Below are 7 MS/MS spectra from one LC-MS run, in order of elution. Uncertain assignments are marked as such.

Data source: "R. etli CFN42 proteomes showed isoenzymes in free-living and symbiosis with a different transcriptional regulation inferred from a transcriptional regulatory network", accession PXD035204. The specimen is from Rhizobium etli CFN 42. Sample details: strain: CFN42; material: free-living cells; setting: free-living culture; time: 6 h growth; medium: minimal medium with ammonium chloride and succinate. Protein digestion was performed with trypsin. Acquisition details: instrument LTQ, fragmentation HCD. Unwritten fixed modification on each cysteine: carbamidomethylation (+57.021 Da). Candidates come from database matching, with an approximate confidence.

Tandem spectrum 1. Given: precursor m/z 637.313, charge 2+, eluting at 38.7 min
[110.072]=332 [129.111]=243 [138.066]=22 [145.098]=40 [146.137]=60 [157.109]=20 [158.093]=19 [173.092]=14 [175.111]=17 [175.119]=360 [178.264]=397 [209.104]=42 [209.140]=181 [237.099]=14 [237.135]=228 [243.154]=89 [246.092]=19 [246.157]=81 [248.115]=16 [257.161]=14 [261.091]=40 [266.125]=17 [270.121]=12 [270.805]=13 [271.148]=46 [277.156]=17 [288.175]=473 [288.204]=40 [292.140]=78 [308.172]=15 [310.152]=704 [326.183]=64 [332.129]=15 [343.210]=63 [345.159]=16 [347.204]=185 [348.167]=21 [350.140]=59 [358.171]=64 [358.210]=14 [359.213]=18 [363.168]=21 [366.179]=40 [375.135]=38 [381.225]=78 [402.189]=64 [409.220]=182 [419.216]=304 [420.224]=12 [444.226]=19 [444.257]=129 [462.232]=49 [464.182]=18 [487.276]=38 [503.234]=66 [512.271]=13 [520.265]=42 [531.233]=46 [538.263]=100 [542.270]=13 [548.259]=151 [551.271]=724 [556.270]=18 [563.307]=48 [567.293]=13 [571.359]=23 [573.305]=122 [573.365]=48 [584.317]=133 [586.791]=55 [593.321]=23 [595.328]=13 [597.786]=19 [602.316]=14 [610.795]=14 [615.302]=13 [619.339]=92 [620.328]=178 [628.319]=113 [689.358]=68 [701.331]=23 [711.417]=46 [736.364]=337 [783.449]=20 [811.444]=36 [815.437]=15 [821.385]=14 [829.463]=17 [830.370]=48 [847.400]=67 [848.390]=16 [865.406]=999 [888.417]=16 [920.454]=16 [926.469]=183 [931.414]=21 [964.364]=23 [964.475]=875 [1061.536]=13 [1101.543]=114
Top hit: TAHVEYETPAR, probability 99%
Explained intensity: 61% | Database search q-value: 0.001 | Observed mass: 1272.611 Da
Matched peaks: 865.406 [y7], 964.475 [y8], 551.271 [y9++], 310.152 [b3], 175.119 [y1], 736.364 [y6], 110.072 [imm. H], 237.135 [HV internal], 409.220 [b4], 209.140 [HV-CO internal], 444.257 [y4], 573.305 [y5], 1101.543 [y9], 538.263 [b5], 246.157 [y2], 292.140 [b3-H2O], 381.225 [a4], 847.400 [y7-H2O], 326.183 [y3-NH3], 343.210 [y3], 586.791 [y10++], 830.370 [b7], 209.104 [AH internal], 145.098 [a2], 366.179 [HVE internal], 701.331 [b6], 348.167 [HVE-H2O internal], 931.414 [b8], 157.109 [y1-H2O], 158.093 [y1-NH3], 556.270 [y5-NH3], 308.172 [AHV internal], 173.092 [b2], 542.270 [y9-H2O++]

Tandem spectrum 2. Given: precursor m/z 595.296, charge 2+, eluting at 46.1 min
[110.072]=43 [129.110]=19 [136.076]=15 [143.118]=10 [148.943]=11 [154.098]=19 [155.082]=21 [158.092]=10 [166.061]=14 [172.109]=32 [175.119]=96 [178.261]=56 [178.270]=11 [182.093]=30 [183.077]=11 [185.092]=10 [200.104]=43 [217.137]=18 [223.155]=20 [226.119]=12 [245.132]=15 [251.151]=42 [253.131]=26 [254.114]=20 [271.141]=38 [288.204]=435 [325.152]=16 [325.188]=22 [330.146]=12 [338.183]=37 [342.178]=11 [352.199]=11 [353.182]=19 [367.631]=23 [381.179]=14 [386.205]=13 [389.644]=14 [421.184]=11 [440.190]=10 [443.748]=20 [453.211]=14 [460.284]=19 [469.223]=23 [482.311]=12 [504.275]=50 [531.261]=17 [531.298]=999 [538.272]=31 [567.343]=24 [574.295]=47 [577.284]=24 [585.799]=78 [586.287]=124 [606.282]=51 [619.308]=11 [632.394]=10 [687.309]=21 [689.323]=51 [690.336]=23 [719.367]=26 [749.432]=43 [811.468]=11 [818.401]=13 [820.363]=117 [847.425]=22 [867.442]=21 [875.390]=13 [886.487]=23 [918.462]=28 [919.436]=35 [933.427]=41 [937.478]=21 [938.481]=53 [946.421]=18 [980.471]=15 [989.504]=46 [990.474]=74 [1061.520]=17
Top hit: QAAAQ(deam)LHMYR, probability 60% or QAAAQLHMYR picked at isotope +1, probability 35%
Either deamidation, or the instrument picked a heavier isotope.
Source protein: Hypothetical conserved protein (RHE_CH03772, Q2K3R5) | Protein positions: 396-405 | Protein's organism: Rhizobium etli | Observed mass: 1188.577 Da
Matched peaks under the best match: 586.287 [p-H2O++], 175.119 [y1], 606.282 [y4], 110.072 [imm. H], 200.104 [b2], 271.141 [b3], 338.183 [y2], 172.109 [a2], 182.093 [b2-H2O], 719.367 [y5], 253.131 [b3-H2O], 469.223 [y3], 254.114 [b3-NH3], 531.261 [y9++], 1061.520 [y9], 325.152 [b4-NH3], 136.076 [imm. Y], 453.211 [b5-H2O], 342.178 [b4], 183.077 [b2-NH3], 158.092 [y1-NH3]

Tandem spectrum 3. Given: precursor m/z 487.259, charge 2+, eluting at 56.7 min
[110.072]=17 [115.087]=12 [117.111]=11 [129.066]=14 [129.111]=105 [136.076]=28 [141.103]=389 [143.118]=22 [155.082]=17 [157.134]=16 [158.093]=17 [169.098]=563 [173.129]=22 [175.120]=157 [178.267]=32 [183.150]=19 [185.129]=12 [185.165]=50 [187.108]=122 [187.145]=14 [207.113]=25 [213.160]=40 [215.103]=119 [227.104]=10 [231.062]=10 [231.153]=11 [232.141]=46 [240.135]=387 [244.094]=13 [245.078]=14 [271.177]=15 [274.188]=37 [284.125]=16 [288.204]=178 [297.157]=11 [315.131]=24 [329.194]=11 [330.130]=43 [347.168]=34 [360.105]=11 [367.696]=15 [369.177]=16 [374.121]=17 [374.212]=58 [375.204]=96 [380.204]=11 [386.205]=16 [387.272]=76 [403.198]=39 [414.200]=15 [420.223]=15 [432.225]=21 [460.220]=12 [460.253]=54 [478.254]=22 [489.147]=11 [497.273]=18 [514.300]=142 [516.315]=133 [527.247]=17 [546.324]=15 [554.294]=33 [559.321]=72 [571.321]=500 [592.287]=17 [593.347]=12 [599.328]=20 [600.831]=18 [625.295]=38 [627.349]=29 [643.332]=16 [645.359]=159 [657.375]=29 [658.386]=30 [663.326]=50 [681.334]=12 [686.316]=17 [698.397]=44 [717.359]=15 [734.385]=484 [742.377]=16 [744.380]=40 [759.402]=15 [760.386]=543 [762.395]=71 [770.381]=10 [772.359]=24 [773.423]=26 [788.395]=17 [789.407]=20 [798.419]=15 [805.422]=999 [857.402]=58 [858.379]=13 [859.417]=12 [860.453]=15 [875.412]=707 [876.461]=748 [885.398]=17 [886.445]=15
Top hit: PAAYGPEIR, probability 99%
Explained intensity: 58% | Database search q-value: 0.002 | Source protein: GguC protein (gguC, Q2K5F8) | Protein positions: 240-248 | Protein's organism: Rhizobium etli | Observed mass: 972.503 Da
Matched peaks: 805.422 [y7], 876.461 [y8], 169.098 [b2], 571.321 [y5], 734.385 [y6], 141.103 [a2], 240.135 [b3], 288.204 [y2], 175.120 [y1], 514.300 [y4], 375.204 [a4], 403.198 [b4], 554.294 [y5-NH3], 136.076 [imm. Y], 478.254 [p-H2O++], 432.225 [a5], 497.273 [y4-NH3], 155.082 [GP internal], 158.093 [y1-NH3], 788.395 [y7-NH3], 686.316 [b7], 284.125 [GPE internal], 271.177 [y2-NH3], 367.696 [y6++], 717.359 [y6-NH3], 460.220 [b5], 227.104 [PE internal]

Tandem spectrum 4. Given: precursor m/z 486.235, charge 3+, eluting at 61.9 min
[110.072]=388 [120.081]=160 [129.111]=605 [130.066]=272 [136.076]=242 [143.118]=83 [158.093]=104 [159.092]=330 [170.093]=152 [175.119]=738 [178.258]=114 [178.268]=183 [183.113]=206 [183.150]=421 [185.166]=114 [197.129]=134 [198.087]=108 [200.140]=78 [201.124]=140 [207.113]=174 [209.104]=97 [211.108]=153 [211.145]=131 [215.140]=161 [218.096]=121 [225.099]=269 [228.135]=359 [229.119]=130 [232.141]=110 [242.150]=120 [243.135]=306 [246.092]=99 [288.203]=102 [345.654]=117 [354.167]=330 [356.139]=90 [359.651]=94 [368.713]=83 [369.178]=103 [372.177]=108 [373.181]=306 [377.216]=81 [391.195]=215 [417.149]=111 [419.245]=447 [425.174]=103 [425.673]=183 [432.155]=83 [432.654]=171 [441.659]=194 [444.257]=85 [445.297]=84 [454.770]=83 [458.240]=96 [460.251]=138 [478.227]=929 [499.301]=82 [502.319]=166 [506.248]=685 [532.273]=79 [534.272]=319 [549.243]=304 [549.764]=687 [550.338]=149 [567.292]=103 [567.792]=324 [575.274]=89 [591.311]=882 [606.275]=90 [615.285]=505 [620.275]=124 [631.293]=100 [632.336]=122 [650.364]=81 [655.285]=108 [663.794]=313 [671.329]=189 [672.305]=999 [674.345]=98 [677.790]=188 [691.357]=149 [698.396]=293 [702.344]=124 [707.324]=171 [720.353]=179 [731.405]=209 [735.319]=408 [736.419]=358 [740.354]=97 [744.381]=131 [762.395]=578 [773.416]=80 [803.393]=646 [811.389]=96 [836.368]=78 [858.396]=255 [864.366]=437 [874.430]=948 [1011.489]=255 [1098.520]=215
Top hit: YRDNWELSSER picked at isotope +2, probability 90%
Explained intensity: 23% | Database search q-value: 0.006 | Source protein: Probable outer membrane protein (RHE_CH03512, Q2K4G8) | Protein positions: 282-292 | Protein's organism: Rhizobium etli | Observed mass: 1455.683 Da (M+2 peak)
Matched peaks: 478.227 [y4], 591.311 [y5], 175.119 [y1], 864.366 [b6], 735.319 [b5], 159.092 [imm. W], 373.181 [y3-H2O], 549.243 [b4], 136.076 [imm. Y], 391.195 [y3], 720.353 [y6], 707.324 [a5], 702.344 [y6-H2O], 158.093 [y1-NH3], 359.651 [b5-NH3++], 836.368 [a6]

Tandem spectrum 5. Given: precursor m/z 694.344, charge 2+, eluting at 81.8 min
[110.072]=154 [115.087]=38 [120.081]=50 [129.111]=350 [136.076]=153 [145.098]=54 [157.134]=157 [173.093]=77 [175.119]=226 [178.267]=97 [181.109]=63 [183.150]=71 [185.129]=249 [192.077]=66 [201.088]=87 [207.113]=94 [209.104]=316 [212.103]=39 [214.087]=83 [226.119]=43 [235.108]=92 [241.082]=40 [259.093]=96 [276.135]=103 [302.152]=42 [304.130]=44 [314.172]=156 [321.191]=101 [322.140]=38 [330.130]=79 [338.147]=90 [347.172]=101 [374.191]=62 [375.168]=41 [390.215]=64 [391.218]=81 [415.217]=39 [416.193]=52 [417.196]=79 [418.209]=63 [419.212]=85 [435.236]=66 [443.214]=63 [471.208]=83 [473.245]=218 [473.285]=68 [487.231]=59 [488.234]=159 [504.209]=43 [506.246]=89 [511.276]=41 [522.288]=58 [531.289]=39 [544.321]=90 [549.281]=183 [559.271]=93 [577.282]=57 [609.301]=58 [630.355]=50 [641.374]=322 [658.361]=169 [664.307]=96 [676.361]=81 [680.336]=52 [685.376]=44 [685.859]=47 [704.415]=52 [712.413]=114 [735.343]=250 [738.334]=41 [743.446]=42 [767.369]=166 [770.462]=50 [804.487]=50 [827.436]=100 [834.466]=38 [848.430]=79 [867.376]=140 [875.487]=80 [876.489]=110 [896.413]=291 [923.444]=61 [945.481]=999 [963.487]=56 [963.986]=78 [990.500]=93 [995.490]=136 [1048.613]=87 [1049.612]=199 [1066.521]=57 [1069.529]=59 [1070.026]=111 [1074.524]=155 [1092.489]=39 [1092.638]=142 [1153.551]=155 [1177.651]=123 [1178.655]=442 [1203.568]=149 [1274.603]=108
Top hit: IAQ(deam)EPIADNPYR, probability 99%
Explained intensity: 32% | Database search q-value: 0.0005 | Source protein: Lipoprotein (RHE_PB00160, Q2K283) | Protein positions: 225-236 | Protein's organism: Rhizobium etli | Observed mass: 1386.673 Da
Matched peaks: 945.481 [y8], 735.343 [y6], 185.129 [b2], 175.119 [y1], 473.245 [y8++], 549.281 [y4], 157.134 [a2], 314.172 [b3], 1074.524 [y9], 136.076 [imm. Y], 1203.568 [y10], 1274.603 [y11], 664.307 [y5], 330.130 [AQ(deam)E internal], 848.430 [y7], 435.236 [y3], 443.214 [b4], 418.209 [y3-NH3], 375.168 [NPY internal], 415.217 [a4]

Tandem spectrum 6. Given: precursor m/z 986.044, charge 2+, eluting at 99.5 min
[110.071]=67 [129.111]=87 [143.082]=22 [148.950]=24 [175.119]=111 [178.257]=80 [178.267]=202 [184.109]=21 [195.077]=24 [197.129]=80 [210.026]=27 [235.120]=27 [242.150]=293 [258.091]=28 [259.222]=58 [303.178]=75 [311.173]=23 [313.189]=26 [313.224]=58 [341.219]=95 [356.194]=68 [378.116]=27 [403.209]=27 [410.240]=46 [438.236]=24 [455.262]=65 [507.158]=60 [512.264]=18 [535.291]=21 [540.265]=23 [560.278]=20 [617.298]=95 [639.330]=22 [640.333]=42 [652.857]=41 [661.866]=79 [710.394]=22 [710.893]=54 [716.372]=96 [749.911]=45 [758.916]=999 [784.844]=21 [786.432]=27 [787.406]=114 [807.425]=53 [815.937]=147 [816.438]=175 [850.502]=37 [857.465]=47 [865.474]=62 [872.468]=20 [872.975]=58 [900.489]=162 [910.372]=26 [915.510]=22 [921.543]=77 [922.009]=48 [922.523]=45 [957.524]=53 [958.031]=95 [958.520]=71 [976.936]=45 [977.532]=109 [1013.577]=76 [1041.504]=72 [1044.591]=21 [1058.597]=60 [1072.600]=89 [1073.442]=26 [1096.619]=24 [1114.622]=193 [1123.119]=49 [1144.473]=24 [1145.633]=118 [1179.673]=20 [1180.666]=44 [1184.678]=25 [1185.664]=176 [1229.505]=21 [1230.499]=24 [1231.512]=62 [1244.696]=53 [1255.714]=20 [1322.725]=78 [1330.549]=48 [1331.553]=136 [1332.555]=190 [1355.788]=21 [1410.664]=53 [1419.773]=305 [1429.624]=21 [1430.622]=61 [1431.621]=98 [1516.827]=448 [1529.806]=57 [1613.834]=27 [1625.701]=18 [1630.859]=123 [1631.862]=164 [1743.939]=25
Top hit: AAVVNPPHATILAVGAGEQR, probability 99%
Explained intensity: 63% | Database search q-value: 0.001 | Source protein: Acetyltransferase component of pyruvate dehydrogenase complex (pdhB, Q2K8W5) | Protein positions: 382-401 | Protein's organism: Rhizobium etli | Observed mass: 1970.073 Da
Matched peaks: 758.916 [y15++], 1516.827 [y15], 1419.773 [y14], 242.150 [b3], 1114.622 [y11], 1185.664 [y12], 816.438 [y16++ isotope], 1631.862 [y16 isotope], 900.489 [y9], 815.937 [y16++], 1630.859 [y16], 787.406 [y8], 175.119 [y1], 977.532 [p-NH3++], 716.372 [y7], 617.298 [y6], 341.219 [b4], 661.866 [y13++], 1322.725 [y13], 1013.577 [y10], 303.178 [y2], 958.520 [b10], 110.071 [imm. H], 455.262 [b5], 865.474 [y17++], 313.224 [a4], 807.425 [y16-NH3++], 857.465 [b9], 410.240 [VVNP internal], 749.911 [y15-H2O++], 652.857 [y13-H2O++], 1613.834 [y16-NH3], 235.120 [PH internal], 786.432 [b8], 403.209 [PPHA internal], 313.189 [VVN internal], 1184.678 [b12], 1096.619 [y11-H2O], 438.236 [b5-NH3], 311.173 [VNP internal], 710.394 [y14++], 143.082 [b2], 535.291 [b6-NH3], 560.278 [y5], 1255.714 [b13]

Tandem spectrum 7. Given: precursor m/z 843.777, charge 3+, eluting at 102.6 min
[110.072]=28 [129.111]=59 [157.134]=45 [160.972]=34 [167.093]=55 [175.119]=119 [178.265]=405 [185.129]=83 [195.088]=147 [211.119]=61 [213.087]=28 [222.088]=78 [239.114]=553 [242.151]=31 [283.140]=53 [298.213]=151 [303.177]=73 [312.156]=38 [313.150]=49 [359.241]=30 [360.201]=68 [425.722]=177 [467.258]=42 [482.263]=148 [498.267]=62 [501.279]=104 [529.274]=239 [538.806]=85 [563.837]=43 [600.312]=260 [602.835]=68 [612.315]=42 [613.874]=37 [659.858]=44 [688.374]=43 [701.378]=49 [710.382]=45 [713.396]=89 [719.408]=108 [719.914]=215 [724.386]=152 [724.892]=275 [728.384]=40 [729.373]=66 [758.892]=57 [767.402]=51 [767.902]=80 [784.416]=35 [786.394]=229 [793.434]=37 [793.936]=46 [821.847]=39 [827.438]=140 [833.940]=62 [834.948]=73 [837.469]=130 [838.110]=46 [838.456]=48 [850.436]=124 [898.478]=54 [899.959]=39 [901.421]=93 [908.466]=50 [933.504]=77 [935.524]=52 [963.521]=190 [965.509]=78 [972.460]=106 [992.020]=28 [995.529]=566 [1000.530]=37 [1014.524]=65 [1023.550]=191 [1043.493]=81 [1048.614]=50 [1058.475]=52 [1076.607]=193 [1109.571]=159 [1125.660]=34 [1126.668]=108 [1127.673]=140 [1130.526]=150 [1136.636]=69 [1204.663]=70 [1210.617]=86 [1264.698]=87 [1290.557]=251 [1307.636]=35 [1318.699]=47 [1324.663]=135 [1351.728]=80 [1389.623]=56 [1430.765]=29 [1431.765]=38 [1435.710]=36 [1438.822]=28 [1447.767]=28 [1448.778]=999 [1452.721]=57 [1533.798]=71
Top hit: HRGPVTAMLIQNTNPANIAPEQR picked at isotope +1, probability 99%
Explained intensity: 38% | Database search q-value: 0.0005 | Source protein: Probable anaerobic dehydrogenase protein (RHE_CH01484, Q2KA49) | Protein positions: 388-410 | Protein's organism: Rhizobium etli | Observed mass: 2528.309 Da (M+1 peak)
Matched peaks: 995.529 [y9], 600.312 [y5], 529.274 [y4], 1076.607 [b10], 963.521 [b9], 425.722 [b8++], 1109.571 [y10], 482.263 [b9++], 827.438 [y7], 1324.663 [y12], 850.436 [b8], 175.119 [y1], 713.396 [y6], 1210.617 [y11], 538.806 [b10++], 767.902 [b14++ isotope], 303.177 [y2], 1533.798 [b14], 1204.663 [b11], 602.835 [b11++], 360.201 [b7++], 498.267 [y9++], 758.892 [b14-NH3++], 1452.721 [y13], 167.093 [b3-H2O++], 898.478 [y8], 283.140 [NPA internal], 935.524 [a9], 767.402 [b14++], 1048.614 [a10], 908.466 [b17++], 313.150 [TNP internal], 701.378 [b7-H2O], 1318.699 [b12], 710.382 [b13++], 659.858 [b12++], 899.959 [b17-NH3++], 1000.530 [b19++], 1307.636 [y12-NH3], 110.072 [imm. H], 992.020 [b19-NH3++]